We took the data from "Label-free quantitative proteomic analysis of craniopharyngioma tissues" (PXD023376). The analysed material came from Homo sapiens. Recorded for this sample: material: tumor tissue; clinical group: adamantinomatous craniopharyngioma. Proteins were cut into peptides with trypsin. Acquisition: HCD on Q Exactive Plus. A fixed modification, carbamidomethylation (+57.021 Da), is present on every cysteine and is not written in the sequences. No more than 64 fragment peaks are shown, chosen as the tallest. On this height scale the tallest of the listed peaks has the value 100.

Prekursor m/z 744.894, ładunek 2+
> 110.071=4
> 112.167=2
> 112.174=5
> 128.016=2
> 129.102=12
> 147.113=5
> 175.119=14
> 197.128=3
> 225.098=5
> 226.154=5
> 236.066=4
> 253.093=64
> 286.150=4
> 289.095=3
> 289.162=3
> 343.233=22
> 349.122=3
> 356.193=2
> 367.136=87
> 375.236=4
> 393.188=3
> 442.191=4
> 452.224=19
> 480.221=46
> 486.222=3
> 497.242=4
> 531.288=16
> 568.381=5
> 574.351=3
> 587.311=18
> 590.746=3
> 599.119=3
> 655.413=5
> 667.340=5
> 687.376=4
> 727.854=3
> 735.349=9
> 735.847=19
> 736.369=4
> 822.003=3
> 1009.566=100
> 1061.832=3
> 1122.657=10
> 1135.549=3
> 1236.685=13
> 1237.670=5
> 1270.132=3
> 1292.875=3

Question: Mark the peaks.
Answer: 1009.57: y9+; 367.14: b3+; 253.09: b2+; 480.22: b4+; 343.23: y3+; 452.22: a4+; 1236.69: y11+; 129.10: y1-H2O+; 1122.66: y10+; 226.15: int PK; 147.11: y1+; 225.10: a2+; 655.41: y6+; 667.34: int PQESPK; 568.38: y5+; 687.38: y12++; 110.07: immonium H; 442.19: int PQES; 349.12: b3-H2O+; 197.13: int PV

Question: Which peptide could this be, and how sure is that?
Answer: DHNIPQESPKPVK
Assignment confidence: 0.99

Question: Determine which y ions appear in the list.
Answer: y1, y3, y5, y6, y9, y10, y11 and y12.